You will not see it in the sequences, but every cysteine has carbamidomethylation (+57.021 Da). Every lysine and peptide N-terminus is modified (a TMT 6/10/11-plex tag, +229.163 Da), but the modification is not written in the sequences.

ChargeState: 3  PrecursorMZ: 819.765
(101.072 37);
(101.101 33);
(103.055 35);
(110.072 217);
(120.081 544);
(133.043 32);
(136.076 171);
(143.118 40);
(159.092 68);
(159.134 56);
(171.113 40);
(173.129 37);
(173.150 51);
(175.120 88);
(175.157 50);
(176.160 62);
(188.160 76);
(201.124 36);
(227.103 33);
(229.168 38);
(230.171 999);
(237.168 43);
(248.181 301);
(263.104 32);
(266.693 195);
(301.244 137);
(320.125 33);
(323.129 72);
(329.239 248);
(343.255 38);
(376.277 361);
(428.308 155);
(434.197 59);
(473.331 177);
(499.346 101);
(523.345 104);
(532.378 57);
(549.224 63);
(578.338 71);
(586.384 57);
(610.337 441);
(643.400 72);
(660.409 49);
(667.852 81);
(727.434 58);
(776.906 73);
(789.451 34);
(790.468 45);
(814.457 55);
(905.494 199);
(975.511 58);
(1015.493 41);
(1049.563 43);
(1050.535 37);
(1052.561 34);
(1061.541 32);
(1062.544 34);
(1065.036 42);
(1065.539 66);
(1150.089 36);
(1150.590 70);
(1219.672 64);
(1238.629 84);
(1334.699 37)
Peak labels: [(376.277, "y1"), (532.378, "y2"), (266.693, "y2++"), (1049.563, "y7"), (1219.672, "y9"), (610.337, "y9++"), (1334.699, "y10"), (667.852, "y10++"), (776.906, "y12++"), (1015.493, "y17++"), (1065.036, "y18++"), (329.239, "b1"), (428.308, "b2"), (499.346, "b3"), (643.400, "b5"), (790.468, "b6"), (905.494, "b7"), (1052.561, "b8"), (1238.629, "b10"), (727.434, "y4-NH3"), (814.457, "y5-NH3"), (301.244, "a1"), (143.118, "VA-CO internal"), (171.113, "VA internal"), (173.129, "IS-CO internal"), (201.124, "IS internal"), (263.104, "FD internal"), (320.125, "GFD internal"), (120.081, "imm. F"), (230.171, "intact tag"), (1065.539, "y18++ M+1")]
Match: VVASGFDFAN(+0.98)GISMSPDRK (99%)
PTMs: deamidation on N10; Chemical formula: C103[13C]8H175N25[15N]2O33S; Monoisotopic mass: 2456.2775 Da; Share of listed intensity explained: 65%; Backbone bonds with an ion: 12 of 18; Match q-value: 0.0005; Source protein: Paraoxonase (PON1, Q2KIW1); Measured neutral mass: 2456.273 Da

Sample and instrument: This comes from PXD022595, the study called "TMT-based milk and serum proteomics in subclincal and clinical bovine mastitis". Source species: Bos taurus. Sample conditions: material: serum. The protease here was trypsin. Measurements were performed with Q Exactive as the instrument.